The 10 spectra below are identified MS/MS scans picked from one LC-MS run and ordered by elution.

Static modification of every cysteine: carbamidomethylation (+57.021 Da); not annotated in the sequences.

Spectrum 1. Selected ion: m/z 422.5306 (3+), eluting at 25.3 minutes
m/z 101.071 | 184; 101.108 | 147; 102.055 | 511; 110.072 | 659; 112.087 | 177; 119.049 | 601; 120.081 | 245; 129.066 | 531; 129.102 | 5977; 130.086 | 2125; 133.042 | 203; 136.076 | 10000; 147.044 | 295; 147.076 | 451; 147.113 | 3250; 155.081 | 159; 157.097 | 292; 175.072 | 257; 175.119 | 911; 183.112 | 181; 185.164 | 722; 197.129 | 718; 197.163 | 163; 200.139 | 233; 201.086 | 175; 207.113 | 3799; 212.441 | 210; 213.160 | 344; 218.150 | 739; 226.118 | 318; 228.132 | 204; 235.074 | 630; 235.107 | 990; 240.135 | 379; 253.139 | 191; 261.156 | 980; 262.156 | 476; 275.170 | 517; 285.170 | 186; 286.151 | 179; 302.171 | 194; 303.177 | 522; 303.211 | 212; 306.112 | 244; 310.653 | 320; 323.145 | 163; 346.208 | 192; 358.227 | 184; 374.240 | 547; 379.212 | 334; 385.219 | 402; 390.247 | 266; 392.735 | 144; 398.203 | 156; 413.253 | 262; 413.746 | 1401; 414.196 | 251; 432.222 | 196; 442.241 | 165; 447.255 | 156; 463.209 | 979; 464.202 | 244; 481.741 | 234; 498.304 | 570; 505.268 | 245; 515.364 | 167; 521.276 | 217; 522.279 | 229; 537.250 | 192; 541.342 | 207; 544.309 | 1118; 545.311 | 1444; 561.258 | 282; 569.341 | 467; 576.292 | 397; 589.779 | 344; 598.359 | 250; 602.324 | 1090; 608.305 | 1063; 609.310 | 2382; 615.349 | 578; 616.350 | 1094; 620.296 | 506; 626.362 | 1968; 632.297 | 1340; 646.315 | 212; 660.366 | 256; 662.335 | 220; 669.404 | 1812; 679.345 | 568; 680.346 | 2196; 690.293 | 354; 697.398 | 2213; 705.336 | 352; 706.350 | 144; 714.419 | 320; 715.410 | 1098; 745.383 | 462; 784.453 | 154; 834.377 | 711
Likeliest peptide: SSEKEELCQR - 0.90
Calculated mass: 1264.5718 Da
Backbone bonds with an ion: 9 of 9
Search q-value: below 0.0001
Order taken from the database: none
Explained peaks:
| m/z | ion |
|---|---|
| 463.209 | y3 |
| 175.119 | y1 |
| 834.377 | y6 |
| 303.177 | y2 |
| 102.055 | imm. E |
| 147.076 | a2 |
| 576.292 | y4 |
| 690.293 | b6 |
| 705.336 | y5 |
| 589.779 | y9^2+ |
| 561.258 | b5 |
| 175.072 | b2 |
| 414.196 | b4-H2O |
| 481.741 | y7^2+ |
| 133.042 | imm. C(cam) |
| 537.250 | y8-H2O^2+ |
| 101.071 | imm. Q |
| 286.151 | y2-NH3 |
| 112.087 | imm. R-NH3 |
| 101.108 | imm. K |

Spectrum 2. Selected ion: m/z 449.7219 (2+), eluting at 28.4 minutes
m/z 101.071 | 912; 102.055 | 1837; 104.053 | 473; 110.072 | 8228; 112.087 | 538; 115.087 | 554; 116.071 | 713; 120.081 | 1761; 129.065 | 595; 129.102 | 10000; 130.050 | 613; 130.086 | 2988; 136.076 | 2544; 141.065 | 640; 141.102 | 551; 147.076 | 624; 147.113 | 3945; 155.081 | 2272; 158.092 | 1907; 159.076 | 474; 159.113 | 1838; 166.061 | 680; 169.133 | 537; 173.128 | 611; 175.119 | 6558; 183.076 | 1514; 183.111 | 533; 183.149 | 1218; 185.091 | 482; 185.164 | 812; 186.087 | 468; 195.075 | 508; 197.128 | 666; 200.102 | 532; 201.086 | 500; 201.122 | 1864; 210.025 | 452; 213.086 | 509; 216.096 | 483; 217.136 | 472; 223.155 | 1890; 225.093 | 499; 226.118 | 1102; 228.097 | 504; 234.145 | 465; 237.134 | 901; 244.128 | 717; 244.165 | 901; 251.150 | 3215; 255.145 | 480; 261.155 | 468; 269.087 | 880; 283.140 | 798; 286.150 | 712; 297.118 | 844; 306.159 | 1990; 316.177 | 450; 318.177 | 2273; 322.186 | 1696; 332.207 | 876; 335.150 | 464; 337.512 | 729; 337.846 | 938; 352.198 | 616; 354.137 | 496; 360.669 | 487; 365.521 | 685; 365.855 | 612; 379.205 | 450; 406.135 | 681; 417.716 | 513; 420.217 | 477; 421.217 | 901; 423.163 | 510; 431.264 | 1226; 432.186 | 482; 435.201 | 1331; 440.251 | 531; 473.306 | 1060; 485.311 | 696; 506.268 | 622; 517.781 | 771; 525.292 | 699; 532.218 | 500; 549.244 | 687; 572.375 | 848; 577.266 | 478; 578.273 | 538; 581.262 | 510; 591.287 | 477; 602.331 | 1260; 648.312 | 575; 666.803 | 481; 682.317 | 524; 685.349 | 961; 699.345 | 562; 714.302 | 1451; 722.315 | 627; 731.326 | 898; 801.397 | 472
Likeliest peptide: [Gln->pyro-Glu]-QANGNLGNK - 0.99
Calculated mass: 897.4304 Da
Backbone bonds with an ion: 7 of 8
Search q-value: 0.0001
Order taken from the database: Q1-A2
Explained peaks:
| m/z | ion |
|---|---|
| 129.102 | y1-H2O |
| 147.113 | y1 |
| 130.086 | y1-NH3 |
| 318.177 | y3 |
| 155.081 | a2 |
| 183.076 | b2 |
| 602.331 | y6 |
| 431.264 | y4 |
| 101.071 | imm. Q |
| 297.118 | b3 |
| 244.128 | y2-NH3 |
| 699.345 | y7-NH3 |
| 581.262 | b6 |
| 354.137 | b4 |
| 261.155 | y2 |

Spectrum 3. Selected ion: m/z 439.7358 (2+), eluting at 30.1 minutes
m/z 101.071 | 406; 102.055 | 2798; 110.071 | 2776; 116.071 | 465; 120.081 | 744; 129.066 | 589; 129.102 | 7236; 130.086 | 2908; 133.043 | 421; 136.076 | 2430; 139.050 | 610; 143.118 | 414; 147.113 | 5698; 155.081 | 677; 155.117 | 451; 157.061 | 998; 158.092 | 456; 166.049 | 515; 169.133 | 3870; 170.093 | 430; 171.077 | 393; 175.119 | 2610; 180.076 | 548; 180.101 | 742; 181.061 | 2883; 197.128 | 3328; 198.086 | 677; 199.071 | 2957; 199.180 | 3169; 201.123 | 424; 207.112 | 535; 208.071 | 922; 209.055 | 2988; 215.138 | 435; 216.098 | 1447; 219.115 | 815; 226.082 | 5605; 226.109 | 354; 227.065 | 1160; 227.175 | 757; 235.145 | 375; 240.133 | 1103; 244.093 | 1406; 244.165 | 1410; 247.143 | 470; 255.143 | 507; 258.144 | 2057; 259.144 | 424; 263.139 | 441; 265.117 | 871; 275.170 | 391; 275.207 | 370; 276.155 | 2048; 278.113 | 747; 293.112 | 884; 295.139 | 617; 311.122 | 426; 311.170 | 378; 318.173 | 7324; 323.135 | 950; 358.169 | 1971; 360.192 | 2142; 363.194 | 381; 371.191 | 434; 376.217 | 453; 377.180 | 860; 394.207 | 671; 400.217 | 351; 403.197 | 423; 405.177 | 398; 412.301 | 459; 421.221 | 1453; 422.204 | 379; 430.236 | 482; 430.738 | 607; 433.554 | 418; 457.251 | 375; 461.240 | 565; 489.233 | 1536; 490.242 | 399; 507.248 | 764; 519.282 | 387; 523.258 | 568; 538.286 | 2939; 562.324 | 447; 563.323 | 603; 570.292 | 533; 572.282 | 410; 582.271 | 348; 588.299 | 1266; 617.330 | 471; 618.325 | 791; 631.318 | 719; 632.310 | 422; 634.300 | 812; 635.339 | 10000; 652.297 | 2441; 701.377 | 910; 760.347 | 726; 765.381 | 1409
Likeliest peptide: LLEM[Oxidation]TQK - 0.99
Calculated mass: 877.4579 Da
Backbone bonds with an ion: 6 of 6
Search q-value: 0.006
Order taken from the database: none
Explained peaks:
| m/z | ion |
|---|---|
| 129.102 | y1-H2O |
| 147.113 | y1 |
| 199.180 | a2 |
| 130.086 | y1-NH3 |
| 102.055 | imm. E |
| 652.297 | y5 |
| 258.144 | y2-NH3 |
| 765.381 | y6 |
| 588.299 | y5-CH4SO |
| 701.377 | y6-CH4SO |
| 227.175 | b2 |
| 523.258 | y4 |
| 376.217 | y3 |
| 101.071 | imm. Q |
| 275.170 | y2 |

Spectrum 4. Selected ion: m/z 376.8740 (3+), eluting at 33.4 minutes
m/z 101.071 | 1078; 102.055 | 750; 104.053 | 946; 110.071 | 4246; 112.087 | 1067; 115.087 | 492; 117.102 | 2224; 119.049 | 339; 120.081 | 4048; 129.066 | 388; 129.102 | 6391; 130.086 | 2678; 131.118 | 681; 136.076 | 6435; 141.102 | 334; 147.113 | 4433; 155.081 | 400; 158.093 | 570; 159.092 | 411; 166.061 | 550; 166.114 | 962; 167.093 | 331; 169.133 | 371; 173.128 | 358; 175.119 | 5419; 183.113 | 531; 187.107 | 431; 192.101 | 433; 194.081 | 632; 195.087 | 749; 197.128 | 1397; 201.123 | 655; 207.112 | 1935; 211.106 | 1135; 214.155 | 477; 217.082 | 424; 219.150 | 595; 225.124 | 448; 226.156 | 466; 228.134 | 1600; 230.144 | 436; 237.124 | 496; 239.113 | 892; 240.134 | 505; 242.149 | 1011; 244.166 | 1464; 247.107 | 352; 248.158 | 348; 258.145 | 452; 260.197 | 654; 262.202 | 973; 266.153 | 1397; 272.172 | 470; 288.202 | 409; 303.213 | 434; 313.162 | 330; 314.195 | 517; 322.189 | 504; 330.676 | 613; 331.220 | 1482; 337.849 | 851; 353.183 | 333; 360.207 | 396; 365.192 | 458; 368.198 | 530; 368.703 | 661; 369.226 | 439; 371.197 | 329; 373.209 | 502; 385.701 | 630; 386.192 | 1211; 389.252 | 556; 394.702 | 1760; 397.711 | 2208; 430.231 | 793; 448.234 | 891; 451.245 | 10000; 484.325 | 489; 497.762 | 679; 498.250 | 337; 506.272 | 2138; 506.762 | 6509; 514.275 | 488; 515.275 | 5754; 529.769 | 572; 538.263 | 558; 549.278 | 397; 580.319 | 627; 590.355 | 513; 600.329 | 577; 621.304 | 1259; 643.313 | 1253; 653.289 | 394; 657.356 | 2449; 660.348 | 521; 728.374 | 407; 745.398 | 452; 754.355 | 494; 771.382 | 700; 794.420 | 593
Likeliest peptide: VQLQEAERR - 0.99
Calculated mass: 1127.6047 Da
Backbone bonds with an ion: 7 of 8
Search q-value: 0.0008
Order taken from the database: A6-E7
Explained peaks:
| m/z | ion |
|---|---|
| 451.245 | y7^2+ |
| 506.762 | y8-NH3^2+ |
| 515.275 | y8^2+ |
| 175.119 | y1 |
| 506.272 | y8-H2O^2+ |
| 394.702 | y6^2+ |
| 228.134 | b2 |
| 331.220 | y2 |
| 266.153 | y4^2+ |
| 643.313 | y5-NH3 |
| 386.192 | y6-NH3^2+ |
| 211.106 | b2-NH3 |
| 101.071 | imm. Q |
| 112.087 | imm. R-NH3 |
| 166.114 | y2^2+ |
| 102.055 | imm. E |
| 385.701 | y6-H2O^2+ |
| 330.676 | y5^2+ |
| 158.093 | y1-NH3 |
| 660.348 | y5 |
| 314.195 | y2-NH3 |
| 514.275 | y4-NH3 |
| 371.197 | parent-NH3^3+ |

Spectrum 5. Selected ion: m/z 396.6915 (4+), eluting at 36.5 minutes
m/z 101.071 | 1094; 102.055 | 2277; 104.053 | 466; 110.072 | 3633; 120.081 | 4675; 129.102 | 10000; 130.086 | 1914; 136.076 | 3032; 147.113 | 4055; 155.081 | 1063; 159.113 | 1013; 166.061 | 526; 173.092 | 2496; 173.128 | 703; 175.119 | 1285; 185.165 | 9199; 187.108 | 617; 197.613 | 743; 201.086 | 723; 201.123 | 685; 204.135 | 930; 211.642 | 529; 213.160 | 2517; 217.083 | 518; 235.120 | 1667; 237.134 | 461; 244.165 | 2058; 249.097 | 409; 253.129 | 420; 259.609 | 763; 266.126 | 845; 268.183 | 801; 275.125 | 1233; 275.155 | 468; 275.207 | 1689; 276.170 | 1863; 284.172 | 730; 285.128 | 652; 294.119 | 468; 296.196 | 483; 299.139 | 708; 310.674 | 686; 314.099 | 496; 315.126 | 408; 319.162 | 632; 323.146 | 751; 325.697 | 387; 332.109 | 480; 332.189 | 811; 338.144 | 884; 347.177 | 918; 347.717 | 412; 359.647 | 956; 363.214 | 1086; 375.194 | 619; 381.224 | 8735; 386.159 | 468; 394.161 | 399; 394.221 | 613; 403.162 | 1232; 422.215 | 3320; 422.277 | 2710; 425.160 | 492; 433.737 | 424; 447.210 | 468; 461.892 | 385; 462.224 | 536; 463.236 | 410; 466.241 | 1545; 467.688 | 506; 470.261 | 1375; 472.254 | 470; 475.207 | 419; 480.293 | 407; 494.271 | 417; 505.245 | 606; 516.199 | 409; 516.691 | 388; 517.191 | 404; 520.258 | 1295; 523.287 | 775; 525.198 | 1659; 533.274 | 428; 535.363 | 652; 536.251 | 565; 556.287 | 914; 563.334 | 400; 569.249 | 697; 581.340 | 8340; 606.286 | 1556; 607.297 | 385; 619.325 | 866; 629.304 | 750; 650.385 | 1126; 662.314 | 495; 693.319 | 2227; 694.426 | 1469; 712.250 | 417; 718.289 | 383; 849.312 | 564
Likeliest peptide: AEHHQDSEDLFKK - 0.99
Calculated mass: 1582.7376 Da
Backbone bonds with an ion: 10 of 12
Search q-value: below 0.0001
Order taken from the database: A1-E2, Q5-D6
Explained peaks:
| m/z | ion |
|---|---|
| 129.102 | y1-H2O |
| 120.081 | imm. F |
| 147.113 | y1 |
| 110.072 | imm. H |
| 422.277 | y3 |
| 173.092 | a2 |
| 102.055 | imm. E |
| 130.086 | y1-NH3 |
| 275.207 | y2 |
| 525.198 | b9^2+ |
| 403.162 | b7^2+ |
| 650.385 | y5 |
| 101.071 | imm. Q |
| 359.647 | b6^2+ |
| 338.144 | b3 |
| 268.183 | y4^2+ |
| 201.086 | b2 |
| 535.363 | y4 |
| 462.224 | y11^3+ 13C |
| 211.642 | y3^2+ |
| 467.688 | b8^2+ |
| 314.099 | DSE-H2O internal |
| 332.109 | DSE internal |
| 447.210 | a4 |
| 433.737 | y7^2+ |
| 475.207 | b4 |
| 516.199 | b9-H2O^2+ |
| 517.191 | b9-NH3^2+ 13C |
| 394.161 | b7-H2O^2+ |
| 516.691 | b9-NH3^2+ |
| 325.697 | y5^2+ |
| 461.892 | y11^3+ |
| 718.289 | b6 |

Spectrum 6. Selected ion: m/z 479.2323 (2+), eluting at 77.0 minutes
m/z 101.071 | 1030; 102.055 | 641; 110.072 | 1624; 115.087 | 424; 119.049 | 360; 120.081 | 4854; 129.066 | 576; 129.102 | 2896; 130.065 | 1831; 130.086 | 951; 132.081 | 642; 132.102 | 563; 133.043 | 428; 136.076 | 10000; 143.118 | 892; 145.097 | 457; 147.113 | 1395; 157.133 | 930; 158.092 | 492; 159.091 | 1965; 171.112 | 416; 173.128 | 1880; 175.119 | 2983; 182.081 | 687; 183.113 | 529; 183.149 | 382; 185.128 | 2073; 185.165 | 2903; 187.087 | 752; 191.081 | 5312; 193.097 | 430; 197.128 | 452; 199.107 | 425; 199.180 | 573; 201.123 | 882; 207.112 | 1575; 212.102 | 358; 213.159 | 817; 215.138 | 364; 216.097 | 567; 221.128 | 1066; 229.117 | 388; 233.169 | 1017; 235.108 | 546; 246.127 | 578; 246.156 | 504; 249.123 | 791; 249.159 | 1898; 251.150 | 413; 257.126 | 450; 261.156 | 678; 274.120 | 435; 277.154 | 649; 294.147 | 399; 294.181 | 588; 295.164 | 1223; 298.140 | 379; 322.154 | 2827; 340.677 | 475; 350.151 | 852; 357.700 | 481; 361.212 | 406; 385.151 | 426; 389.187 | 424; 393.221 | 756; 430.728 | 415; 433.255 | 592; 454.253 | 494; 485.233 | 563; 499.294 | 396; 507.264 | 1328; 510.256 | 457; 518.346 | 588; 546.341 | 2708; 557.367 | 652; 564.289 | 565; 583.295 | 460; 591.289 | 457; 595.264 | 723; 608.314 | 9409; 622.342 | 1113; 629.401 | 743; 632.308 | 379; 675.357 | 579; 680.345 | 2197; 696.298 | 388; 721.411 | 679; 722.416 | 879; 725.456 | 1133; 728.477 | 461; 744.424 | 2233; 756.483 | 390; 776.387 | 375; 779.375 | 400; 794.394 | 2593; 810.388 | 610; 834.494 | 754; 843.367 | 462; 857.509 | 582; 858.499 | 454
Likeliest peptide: YWTNFAR - 0.99
Calculated mass: 956.4505 Da
Backbone bonds with an ion: 6 of 6
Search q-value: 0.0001
Order taken from the database: none
Explained peaks:
| m/z | ion |
|---|---|
| 136.076 | imm. Y |
| 608.314 | y5 |
| 120.081 | imm. F |
| 175.119 | y1 |
| 322.154 | a2 |
| 794.394 | y6 |
| 159.091 | imm. W |
| 507.264 | y4 |
| 350.151 | b2 |
| 393.221 | y3 |
| 246.156 | y2 |
| 158.092 | y1-NH3 |
| 591.289 | y5-NH3 |
| 389.187 | y6-NH3^2+ |
| 776.387 | y6-H2O |

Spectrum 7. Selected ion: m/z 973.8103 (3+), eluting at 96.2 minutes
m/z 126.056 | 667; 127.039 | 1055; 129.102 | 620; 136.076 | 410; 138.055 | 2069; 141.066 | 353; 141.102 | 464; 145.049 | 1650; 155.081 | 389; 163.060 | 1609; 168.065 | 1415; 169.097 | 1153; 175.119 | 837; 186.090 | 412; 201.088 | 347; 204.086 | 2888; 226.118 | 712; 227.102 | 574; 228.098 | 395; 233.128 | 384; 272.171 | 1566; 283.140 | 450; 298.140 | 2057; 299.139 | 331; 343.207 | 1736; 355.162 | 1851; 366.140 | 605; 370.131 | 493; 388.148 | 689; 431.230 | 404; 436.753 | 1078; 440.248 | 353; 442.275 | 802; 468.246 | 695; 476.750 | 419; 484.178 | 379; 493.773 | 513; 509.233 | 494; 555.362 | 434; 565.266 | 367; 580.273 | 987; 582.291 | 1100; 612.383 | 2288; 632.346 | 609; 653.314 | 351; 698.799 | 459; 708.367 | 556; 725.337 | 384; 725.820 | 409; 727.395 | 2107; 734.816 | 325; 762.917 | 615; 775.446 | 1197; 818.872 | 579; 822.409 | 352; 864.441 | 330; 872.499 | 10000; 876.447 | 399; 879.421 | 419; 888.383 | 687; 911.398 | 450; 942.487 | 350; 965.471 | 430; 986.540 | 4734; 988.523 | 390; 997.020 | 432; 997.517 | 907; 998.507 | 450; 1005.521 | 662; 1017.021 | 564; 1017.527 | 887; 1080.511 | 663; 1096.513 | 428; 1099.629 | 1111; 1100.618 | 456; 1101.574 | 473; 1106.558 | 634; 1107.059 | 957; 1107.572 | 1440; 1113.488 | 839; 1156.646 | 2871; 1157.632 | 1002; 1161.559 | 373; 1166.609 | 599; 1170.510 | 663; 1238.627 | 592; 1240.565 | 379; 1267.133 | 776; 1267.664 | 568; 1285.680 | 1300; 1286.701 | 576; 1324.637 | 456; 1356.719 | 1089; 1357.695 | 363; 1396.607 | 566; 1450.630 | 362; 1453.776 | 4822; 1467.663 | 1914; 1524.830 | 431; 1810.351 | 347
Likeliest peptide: AGGSNGGSGNKPQGPEAPAEGLNPYGLVAPR - 0.90
Calculated mass: 2918.4271 Da
Backbone bonds with an ion: 20 of 30
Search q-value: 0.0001
Order taken from the database: A1-G3, S4-N5, G7-S8, G9-K11, P12-E16
Explained peaks:
| m/z | ion |
|---|---|
| 872.499 | y8 |
| 1453.776 | y14 |
| 986.540 | y9 |
| 1156.646 | y11 |
| 612.383 | y6 |
| 727.395 | y14^2+ |
| 298.140 | PEA internal |
| 355.162 | GPEA internal |
| 343.207 | y3 |
| 272.171 | y2 |
| 1285.680 | y12 |
| 775.446 | y7 |
| 169.097 | AP internal |
| 1099.629 | y10 |
| 582.291 | PAEGLN internal |
| 1356.719 | y13 |
| 436.753 | y8^2+ |
| 580.273 | PQGPEA internal |
| 1017.527 | y20^2+ 13C |
| 175.119 | y1 |
| 442.275 | y4 |
| 1267.133 | y26^2+ |
| 226.118 | PQ internal |
| 468.246 | PAEGL internal |
| 762.917 | y15^2+ |
| 1166.609 | y23^2+ |
| 1238.627 | y25^2+ |
| 227.102 | PE internal |
| 1267.664 | y12-H2O |
| 1017.021 | y20^2+ |
| 493.773 | y9^2+ |
| 509.233 | PQGPE internal |
| 370.131 | b5-NH3 |
| 141.102 | AP-CO internal |
| 1324.637 | b29^2+ |
| 283.140 | PQG internal |
| 555.362 | y5 |
| 1524.830 | y15 |
| 186.090 | b3 |
| 136.076 | imm. Y |
| 431.230 | PYGL internal |
| 155.081 | GP internal |
| 484.178 | b7-NH3 |
| 201.088 | EA internal |

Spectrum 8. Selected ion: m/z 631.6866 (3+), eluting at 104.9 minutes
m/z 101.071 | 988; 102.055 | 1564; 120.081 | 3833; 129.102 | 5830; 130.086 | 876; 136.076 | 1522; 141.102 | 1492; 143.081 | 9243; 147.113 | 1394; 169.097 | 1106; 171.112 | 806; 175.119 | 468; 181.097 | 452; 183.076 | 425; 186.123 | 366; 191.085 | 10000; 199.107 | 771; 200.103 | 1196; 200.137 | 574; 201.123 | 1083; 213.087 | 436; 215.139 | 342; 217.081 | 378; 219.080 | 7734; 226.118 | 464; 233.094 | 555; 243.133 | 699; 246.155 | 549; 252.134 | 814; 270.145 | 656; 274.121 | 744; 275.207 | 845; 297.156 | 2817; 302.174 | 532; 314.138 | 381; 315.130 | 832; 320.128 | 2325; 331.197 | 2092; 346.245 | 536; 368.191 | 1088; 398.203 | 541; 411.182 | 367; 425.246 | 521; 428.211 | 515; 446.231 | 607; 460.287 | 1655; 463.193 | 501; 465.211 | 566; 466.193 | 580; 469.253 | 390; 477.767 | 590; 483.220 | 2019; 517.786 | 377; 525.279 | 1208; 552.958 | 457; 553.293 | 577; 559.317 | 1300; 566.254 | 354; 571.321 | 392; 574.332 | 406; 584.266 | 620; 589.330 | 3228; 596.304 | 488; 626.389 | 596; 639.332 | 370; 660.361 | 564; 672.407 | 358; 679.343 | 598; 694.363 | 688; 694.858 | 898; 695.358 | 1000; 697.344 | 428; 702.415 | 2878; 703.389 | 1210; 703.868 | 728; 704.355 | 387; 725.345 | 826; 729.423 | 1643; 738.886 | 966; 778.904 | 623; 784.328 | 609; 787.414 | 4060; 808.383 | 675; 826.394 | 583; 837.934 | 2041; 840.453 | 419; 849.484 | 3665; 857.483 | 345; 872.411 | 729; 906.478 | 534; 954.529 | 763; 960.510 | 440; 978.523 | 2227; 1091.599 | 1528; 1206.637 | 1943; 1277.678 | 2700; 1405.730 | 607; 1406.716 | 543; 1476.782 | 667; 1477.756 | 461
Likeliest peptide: VKGVELPDTPQGLIAEAR - 0.90
Calculated mass: 1892.0367 Da
Backbone bonds with an ion: 9 of 17
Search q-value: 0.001
Order taken from the database: V1-L6, P7-T9, A15-E16
Explained peaks:
| m/z | ion |
|---|---|
| 729.423 | y7 |
| 102.055 | imm. E |
| 559.317 | y5 |
| 101.071 | imm. Q |
| 954.529 | y9 |
| 446.231 | y4 |
| 626.389 | b6 |
| 477.767 | y9^2+ |
| 246.155 | y2 |
| 175.119 | y1 |
| 840.453 | y8-NH3 |
| 469.253 | y9-NH3^2+ |
| 672.407 | y6 |
| 857.483 | y8 |
Likely interfering peptide: SMTPAQADLEFLENAKK (3+, m/z 631.65): y1 147.113, b2 219.080, y2 275.207, b3 320.128, y3 346.245, y4 460.287, y5 589.330, y6 702.415, y7 849.484, y8 978.523, y9 1091.599, y10 1206.637, y12 1405.730

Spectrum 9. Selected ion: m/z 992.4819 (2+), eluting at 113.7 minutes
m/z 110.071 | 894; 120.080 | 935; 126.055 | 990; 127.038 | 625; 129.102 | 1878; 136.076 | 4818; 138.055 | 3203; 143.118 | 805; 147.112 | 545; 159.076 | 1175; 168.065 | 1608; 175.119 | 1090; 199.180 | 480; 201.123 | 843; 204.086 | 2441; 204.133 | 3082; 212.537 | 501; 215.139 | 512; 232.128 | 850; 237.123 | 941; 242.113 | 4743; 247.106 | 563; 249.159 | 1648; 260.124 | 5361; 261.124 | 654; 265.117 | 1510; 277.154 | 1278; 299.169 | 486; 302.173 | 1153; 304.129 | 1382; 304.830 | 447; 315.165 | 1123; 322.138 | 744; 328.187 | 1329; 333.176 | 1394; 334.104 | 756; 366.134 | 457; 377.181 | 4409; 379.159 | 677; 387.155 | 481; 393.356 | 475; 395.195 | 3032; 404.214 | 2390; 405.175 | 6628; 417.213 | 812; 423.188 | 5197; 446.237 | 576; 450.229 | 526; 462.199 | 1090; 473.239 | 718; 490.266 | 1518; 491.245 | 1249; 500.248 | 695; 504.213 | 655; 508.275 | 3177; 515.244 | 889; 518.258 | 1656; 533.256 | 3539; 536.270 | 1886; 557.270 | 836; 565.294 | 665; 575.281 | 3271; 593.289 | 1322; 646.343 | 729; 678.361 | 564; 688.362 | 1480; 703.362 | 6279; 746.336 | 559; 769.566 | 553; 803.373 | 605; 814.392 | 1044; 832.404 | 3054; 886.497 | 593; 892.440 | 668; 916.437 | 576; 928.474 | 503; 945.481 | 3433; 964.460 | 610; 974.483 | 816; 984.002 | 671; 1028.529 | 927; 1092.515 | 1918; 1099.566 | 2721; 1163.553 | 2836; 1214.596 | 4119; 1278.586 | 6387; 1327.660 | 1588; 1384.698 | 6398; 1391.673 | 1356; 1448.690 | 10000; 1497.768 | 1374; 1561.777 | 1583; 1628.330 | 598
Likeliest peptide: TGTYIGIDAM[Oxidation]LEGLEAEGK - 0.99
Calculated mass: 1982.9507 Da
Backbone bonds with an ion: 17 of 18
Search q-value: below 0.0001
Order taken from the database: T1-G2
Explained peaks:
| m/z | ion |
|---|---|
| 1448.690 | y14 |
| 405.175 | b4-H2O |
| 1384.698 | y14-CH4SO |
| 1278.586 | y12 |
| 703.362 | y7 |
| 260.124 | b3 |
| 423.188 | b4 |
| 136.076 | imm. Y |
| 242.113 | b3-H2O |
| 1214.596 | y12-CH4SO |
| 533.256 | y5 |
| 945.481 | y9 |
| 575.281 | b6-H2O |
| 508.275 | a5 |
| 204.133 | y2 |
| 832.404 | y8 |
| 395.195 | a4 |
| 1163.553 | y11 |
| 1099.566 | y11-CH4SO |
| 404.214 | y4 |
| 1092.515 | y10 |
| 536.270 | b5 |
| 129.102 | y1-H2O |
| 518.258 | b5-H2O |
| 249.159 | YI-CO internal |
| 1561.777 | y15 |
| 265.117 | TY internal |
| 688.362 | b7-H2O |
| 333.176 | y3 |
| 304.129 | GTY-H2O internal |
| 1497.768 | y15-CH4SO |
| 1391.673 | y13 |
| 593.289 | b6 |
| 277.154 | YI internal |
| 159.076 | b2 |
| 315.165 | y3-H2O |
| 814.392 | y8-H2O |
| 237.123 | TY-CO internal |
| 1028.529 | y10-CH4SO |
| 515.244 | y5-H2O |
| 232.128 | a3 |
| 334.104 | DAM[Oxidation] internal |
| 322.138 | GTY internal |
| 646.343 | y6 |
| 892.440 | b9 |
| 565.294 | a6 |
| 261.124 | M[Oxidation]L internal |
| 247.106 | TY-H2O internal |
| 147.112 | y1 |

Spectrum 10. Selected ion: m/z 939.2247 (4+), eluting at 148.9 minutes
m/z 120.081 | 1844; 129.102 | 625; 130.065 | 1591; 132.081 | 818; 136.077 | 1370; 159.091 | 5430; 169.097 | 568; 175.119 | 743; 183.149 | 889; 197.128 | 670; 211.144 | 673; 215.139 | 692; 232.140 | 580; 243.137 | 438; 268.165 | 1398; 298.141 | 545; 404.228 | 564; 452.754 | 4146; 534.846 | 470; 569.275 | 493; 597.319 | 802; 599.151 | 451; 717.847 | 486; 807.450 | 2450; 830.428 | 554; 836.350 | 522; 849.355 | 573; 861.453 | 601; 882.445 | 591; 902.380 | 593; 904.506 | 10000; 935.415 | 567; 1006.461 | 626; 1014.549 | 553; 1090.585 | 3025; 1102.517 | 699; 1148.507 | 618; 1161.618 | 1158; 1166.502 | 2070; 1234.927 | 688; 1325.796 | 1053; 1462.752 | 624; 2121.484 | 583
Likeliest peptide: ELGGFTEDAM[Oxidation]VPLGLYTGQLALNWAWPPIFFGAR - 0.90
Calculated mass: 3752.8701 Da
Backbone bonds with an ion: 9 of 33
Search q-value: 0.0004
Order taken from the database: E1-L2, G3-D8, A9-V11, P12-W24, P28-I29, F30-A33
Explained peaks:
| m/z | ion |
|---|---|
| 904.506 | y8 |
| 159.091 | imm. W |
| 452.754 | y8^2+ |
| 1090.585 | y9 |
| 807.450 | y7 |
| 1166.502 | b11 |
| 120.081 | imm. F |
| 268.165 | PLG internal |
| 136.077 | imm. Y |
| 1161.618 | y10 |
| 183.149 | PL-CO internal |
| 597.319 | y5 |
| 175.119 | y1 |
| 215.139 | a2 |
| 211.144 | PL internal |
| 197.128 | VP internal |
| 1148.507 | b11-H2O |
| 902.380 | b9-H2O |
| 849.355 | b8 |
| 404.228 | y7^2+ |
| 243.137 | b2 |

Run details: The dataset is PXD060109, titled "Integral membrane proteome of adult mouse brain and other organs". Biological source: Mus musculus. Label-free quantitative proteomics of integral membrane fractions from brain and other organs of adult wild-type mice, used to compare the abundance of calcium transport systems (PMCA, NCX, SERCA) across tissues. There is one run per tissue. Recorded for this sample: genotype: wild type; material: spleen; extract: integral membrane fraction (carbonate-extracted); time: adult. The digestion used trypsin.